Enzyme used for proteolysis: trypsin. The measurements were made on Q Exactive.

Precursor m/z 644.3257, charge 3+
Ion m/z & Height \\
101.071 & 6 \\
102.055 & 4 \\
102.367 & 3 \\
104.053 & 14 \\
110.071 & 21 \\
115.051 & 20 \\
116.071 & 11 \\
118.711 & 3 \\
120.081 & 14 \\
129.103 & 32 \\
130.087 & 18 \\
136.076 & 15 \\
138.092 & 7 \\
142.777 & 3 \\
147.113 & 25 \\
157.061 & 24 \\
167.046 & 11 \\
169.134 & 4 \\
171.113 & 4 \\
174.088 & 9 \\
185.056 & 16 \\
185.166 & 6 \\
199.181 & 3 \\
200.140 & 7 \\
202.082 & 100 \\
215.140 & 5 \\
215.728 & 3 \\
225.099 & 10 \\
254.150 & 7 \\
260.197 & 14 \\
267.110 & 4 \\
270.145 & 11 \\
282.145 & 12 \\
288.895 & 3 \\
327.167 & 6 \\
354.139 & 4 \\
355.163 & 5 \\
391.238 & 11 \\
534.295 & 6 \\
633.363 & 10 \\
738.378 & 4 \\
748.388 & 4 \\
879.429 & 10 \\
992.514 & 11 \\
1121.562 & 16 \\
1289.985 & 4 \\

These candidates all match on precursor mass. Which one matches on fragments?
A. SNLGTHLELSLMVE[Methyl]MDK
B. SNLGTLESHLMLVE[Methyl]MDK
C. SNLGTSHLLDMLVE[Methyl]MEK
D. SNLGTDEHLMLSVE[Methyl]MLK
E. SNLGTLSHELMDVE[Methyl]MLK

SNLGTLSHELMDVE[Methyl]MLK, candidate E.

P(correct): 90%
Ions assigned:
| m/z | ion |
|---|---|
| 102.055 | Imm-E |
| 104.053 | Imm-M |
| 110.071 | Imm-H |
| 129.103 | y1-H2O |
| 130.087 | y1-NH3 |
| 147.113 | y1 |
| 171.113 | int(LG) |
| 174.088 | a2 |
| 185.056 | b2-NH3 |
| 202.082 | b2 |
| 215.140 | int(TL) |
| 225.099 | int(SH) |
| 260.197 | y2 |
| 267.110 | int(HE) |
| 354.139 | int(SHE) |
| 355.163 | b4-NH3 |
| 391.238 | y3 |
| 534.295 | y4 |
| 633.363 | y5 |
| 748.388 | y6 |
| 879.429 | y7 |
| 992.514 | y8 |
| 1121.562 | y9 |